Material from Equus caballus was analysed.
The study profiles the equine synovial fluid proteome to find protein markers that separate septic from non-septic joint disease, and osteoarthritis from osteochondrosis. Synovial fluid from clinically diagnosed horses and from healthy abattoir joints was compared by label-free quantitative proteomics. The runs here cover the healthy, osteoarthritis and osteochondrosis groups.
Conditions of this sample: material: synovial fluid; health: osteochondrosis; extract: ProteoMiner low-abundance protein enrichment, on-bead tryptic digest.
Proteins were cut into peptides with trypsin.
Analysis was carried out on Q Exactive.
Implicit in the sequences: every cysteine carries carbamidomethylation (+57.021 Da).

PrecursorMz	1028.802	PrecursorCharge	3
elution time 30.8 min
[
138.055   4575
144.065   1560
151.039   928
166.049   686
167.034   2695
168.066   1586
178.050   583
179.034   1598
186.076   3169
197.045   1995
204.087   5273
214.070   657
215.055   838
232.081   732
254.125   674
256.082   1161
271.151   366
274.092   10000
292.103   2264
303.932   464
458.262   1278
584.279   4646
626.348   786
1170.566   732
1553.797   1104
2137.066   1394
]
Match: none found